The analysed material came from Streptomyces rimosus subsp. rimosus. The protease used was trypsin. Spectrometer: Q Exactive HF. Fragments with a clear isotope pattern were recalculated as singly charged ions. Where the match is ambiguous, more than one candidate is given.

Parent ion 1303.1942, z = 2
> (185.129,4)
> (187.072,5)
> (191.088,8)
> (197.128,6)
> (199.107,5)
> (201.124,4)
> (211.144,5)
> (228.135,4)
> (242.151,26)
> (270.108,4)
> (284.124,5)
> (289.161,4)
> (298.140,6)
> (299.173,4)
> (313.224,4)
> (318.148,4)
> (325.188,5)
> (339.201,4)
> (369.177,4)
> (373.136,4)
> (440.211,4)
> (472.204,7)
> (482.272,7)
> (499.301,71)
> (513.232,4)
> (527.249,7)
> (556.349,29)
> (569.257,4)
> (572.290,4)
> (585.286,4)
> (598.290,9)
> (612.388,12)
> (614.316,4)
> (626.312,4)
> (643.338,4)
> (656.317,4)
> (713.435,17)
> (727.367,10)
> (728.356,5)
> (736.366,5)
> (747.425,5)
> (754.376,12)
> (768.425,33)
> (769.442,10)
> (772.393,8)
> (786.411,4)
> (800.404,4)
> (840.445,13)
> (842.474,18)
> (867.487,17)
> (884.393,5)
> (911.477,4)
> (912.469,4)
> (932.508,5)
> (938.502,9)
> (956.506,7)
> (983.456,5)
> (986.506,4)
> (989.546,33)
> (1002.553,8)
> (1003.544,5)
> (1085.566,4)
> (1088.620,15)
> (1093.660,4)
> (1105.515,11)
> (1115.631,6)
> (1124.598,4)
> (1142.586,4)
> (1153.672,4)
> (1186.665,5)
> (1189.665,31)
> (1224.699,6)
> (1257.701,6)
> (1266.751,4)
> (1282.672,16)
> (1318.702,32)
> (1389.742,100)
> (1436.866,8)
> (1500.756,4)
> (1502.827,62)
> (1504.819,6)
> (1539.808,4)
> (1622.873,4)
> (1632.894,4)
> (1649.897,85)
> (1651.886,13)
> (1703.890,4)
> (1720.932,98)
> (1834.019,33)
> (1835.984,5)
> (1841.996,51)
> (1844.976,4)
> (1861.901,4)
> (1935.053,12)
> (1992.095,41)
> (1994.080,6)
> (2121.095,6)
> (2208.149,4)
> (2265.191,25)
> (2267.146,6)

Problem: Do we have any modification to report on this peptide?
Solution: No modification to report.

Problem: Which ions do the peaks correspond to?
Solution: LA internal = 185.129; EG internal = 187.072; TV internal = 201.124; LP internal = 211.144; LN internal = 228.135; b(3) = 242.151; y(2) = 289.161; PLN internal = 325.188; y(4)-NH3 = 482.272; y(4) = 499.301; y(5) = 612.388; b(7) = 614.316; y(6) = 713.435; b(9)-H2O = 754.376; b(9) = 772.393; y(7) = 842.474; b(11)-H2O = 938.502; b(11) = 956.506; y(8) = 989.546; b(12)-H2O = 1085.566; y(9) = 1088.620; y(21)-NH3 2+ = 1124.598; y(10) = 1189.665; y(11) = 1318.702; y(12) = 1389.742; y(13) = 1502.827; y(14)-NH3 = 1632.894; y(14) = 1649.897; y(15)-NH3 = 1703.890; y(15) = 1720.932; y(16) = 1834.019; y(17) = 1935.053; y(18) = 1992.095; y(19) = 2121.095; y(20) = 2208.149; y(21) = 2265.191

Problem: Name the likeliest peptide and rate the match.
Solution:
- GLAVGSEGTLAFIAETVFETLPLNR (prob. 99%)